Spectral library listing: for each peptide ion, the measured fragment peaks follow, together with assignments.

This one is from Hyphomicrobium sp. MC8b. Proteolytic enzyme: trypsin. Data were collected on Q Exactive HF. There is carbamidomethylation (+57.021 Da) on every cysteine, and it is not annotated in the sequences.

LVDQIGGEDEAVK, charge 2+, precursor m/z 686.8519
- 101.071 [6] immonium Q
- 102.055 [9] immonium E
- 110.072 [42]
- 129.102 [35] y(1)-H2O
- 130.086 [17] y(1)-NH3
- 133.060 [20]
- 136.076 [24]
- 147.112 [27] y(1)
- 155.082 [6]
- 169.133 [7]
- 175.119 [17]
- 185.165 [100] a(2)
- 187.071 [17] int GE
- 195.088 [6]
- 199.181 [6]
- 213.160 [44] b(2)
- 227.064 [7]
- 227.174 [6]
- 244.092 [58] int DQ
- 258.144 [7]
- 316.112 [6] int DEA
- 317.217 [18] y(3)
- 328.186 [8] b(3)
- 343.160 [8] int VDQ
- 345.214 [18]
- 357.175 [10] int DQI
- 359.118 [7] int GGED
- 446.265 [14]
- 456.244 [7] b(4)
- 559.195 [6]
- 561.286 [6] y(5)
- 747.349 [8] y(7)
- 786.374 [10]
- 804.370 [61] y(8)
- 829.431 [6]
- 900.453 [17]
- 917.458 [17] y(9)
- 1034.525 [9]
- 1035.557 [6]
- 1161.557 [6]
How sure: very high, 99%

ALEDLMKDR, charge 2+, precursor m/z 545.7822
- 84.045 [9] immonium E-H2O
- 84.081 [16] immonium K-NH3
- 86.097 [100] immonium L/I
- 101.071 [6]
- 102.055 [9] immonium E
- 104.053 [4] immonium M
- 110.072 [11]
- 112.087 [5] immonium R-NH3
- 120.081 [8]
- 129.102 [24]
- 130.086 [4]
- 136.076 [19]
- 143.117 [6]
- 147.112 [5]
- 157.133 [92] a(2)
- 158.092 [7] y(1)-NH3
- 159.092 [6]
- 171.114 [3]
- 175.119 [41] y(1)
- 185.128 [35] b(2)
- 186.087 [4]
- 201.123 [5]
- 215.138 [5]
- 226.118 [6]
- 245.077 [5] int ED
- 260.196 [4]
- 290.145 [5] y(2)
- 299.170 [5]
- 358.161 [9] int LED
- 389.198 [5] y(6)++
- 418.236 [11] y(3)
- 444.716 [5] y(7)-H2O++
- 549.280 [17] y(4)
- 662.364 [23] y(5)
- 723.402 [5]
- 760.367 [4] y(6)-NH3
- 777.394 [20] y(6)
- 778.386 [8]
- 888.426 [5] y(7)-H2O
- 906.434 [21] y(7)
How sure: very high, 99%

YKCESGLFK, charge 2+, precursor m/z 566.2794
- 84.081 [30] immonium K-NH3
- 86.097 [6] immonium L/I
- 119.049 [1]
- 120.081 [14] immonium F
- 129.102 [100] y(1)-H2O
- 130.086 [10] y(1)-NH3
- 133.043 [6] immonium C(cam)
- 136.076 [22] immonium Y
- 136.087 [2]
- 147.045 [2]
- 147.113 [10] y(1)
- 247.144 [5]
- 258.146 [4] int SGL
- 262.086 [1]
- 275.138 [2] b(2)-NH3
- 276.171 [3] y(2)-H2O
- 290.080 [6]
- 292.165 [5] b(2)
- 294.182 [12] y(2)
- 305.092 [2]
- 317.129 [2]
- 341.180 [1]
- 369.179 [1]
- 377.112 [1] int CES
- 387.189 [1] int ESGL
- 407.268 [2] y(3)
- 416.121 [2]
- 434.135 [5] int CESG
- 452.203 [1] b(3)
- 464.290 [3] y(4)
- 484.747 [4] y(8)++
- 519.223 [5]
- 547.218 [2]
- 551.321 [7] y(5)
- 666.295 [1]
- 675.322 [1]
- 680.362 [2] y(6)
- 822.384 [1] y(7)-H2O
- 840.393 [15] y(7)
- 968.496 [1] y(8)
How sure: very high, 99%

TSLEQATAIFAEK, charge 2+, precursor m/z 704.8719
- 101.071 [21] immonium Q
- 102.055 [19] immonium E
- 110.072 [38]
- 116.071 [24]
- 120.081 [99] immonium F
- 129.102 [97] y(1)-H2O
- 130.086 [31] y(1)-NH3
- 136.075 [37]
- 147.113 [52] y(1)
- 161.092 [41] a(2)
- 171.076 [30] b(2)-H2O
- 173.128 [39] int SL-CO
- 175.119 [33]
- 185.129 [22] int AI
- 189.087 [51] b(2)
- 201.123 [27] int SL
- 215.139 [35] int LE-CO
- 219.113 [20] int FA
- 226.118 [18]
- 233.165 [68] int IF-CO
- 240.098 [27]
- 243.134 [36] int LE
- 258.145 [38] y(2)-H2O
- 261.160 [33] int IF
- 284.160 [81] b(3)-H2O
- 332.197 [18] int AIF
- 347.192 [46] y(3)
- 355.161 [23]
- 468.248 [22]
- 494.262 [100] y(4)
- 607.346 [47] y(5)
- 678.380 [21] y(6)
- 779.430 [47] y(7)
- 845.438 [21]
- 846.435 [61]
- 847.440 [82]
- 850.474 [53] y(8)
- 961.506 [32] y(9)-NH3
- 978.524 [29] y(9)
- 1107.567 [19] y(10)
How sure: very high, 99%

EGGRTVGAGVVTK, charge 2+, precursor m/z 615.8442
- 101.108 [5] immonium K
- 129.102 [84] y(1)-H2O
- 130.086 [38] y(1)-NH3
- 147.113 [71] y(1)
- 173.129 [4] int TV-CO
- 201.123 [12] int TV
- 213.090 [10]
- 230.150 [31] y(2)-H2O
- 231.133 [4] y(2)-NH3
- 248.160 [92] y(2)
- 347.229 [22] y(3)
- 393.199 [4] b(9)++
- 400.193 [4] b(4)
- 428.735 [9]
- 466.206 [3]
- 551.320 [6] y(12)++
- 595.478 [3]
- 600.305 [3] b(6)
- 606.840 [4] p-H2O++
- 631.373 [5] y(7)
- 639.326 [4] b(7)-H2O
- 657.328 [4] b(7)
- 700.370 [3] a(8)
- 728.374 [5] b(8)
- 757.391 [4] a(9)
- 767.376 [10] b(9)-H2O
- 785.389 [95] b(9)
- 838.451 [4]
- 854.483 [4]
- 856.463 [77] a(10)
- 866.447 [5] b(10)-H2O
- 883.487 [4]
- 884.459 [100] b(10)
- 955.531 [90] a(11)
- 965.505 [4] b(11)-H2O
- 983.531 [47] b(11)
- 1040.553 [11]
- 1056.574 [15] a(12)
- 1084.564 [11] b(12)
- 1102.581 [9]
How sure: very high, 99%